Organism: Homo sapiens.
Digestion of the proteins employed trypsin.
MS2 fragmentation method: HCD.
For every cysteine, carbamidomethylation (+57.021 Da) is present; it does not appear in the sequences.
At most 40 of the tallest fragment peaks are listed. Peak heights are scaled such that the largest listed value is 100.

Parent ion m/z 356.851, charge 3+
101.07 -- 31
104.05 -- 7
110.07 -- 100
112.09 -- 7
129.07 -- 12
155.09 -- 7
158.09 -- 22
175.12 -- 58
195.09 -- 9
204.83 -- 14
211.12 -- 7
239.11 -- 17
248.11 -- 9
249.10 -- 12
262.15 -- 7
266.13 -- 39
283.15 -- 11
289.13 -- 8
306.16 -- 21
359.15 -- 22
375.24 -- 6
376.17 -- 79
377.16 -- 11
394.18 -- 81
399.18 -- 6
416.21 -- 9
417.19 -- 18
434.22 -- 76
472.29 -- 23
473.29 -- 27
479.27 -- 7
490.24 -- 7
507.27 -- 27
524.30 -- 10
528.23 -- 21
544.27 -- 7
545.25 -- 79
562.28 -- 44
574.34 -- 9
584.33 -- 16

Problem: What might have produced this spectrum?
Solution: HQQLQQMR [99%]

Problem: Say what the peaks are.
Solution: 175.12 -> y1; 306.16 -> y2; 434.22 -> y3; 562.28 -> y4; 266.13 -> b2; 394.18 -> b3; 507.27 -> b4; 158.09 -> y1-NH3; 289.13 -> y2-NH3; 416.21 -> y3-H2O; 417.19 -> y3-NH3; 544.27 -> y4-H2O; 545.25 -> y4-NH3; 248.11 -> b2-H2O; 249.10 -> b2-NH3; 376.17 -> b3-H2O; 377.16 -> b3-NH3; 490.24 -> b4-NH3; 479.27 -> a4; 101.07 -> immonium Q; 104.05 -> immonium M; 110.07 -> immonium H; 112.09 -> immonium R-NH3

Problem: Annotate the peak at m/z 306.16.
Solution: Assignment for m/z 306.16: y2, i.e. the last 2 residues (MR), charge 1+.

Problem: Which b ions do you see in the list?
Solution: b2, b3 and b4.

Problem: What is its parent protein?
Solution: E3 ubiquitin-protein ligase TRIM33 (TRIM33, Q9UPN9), residues 528 to 535.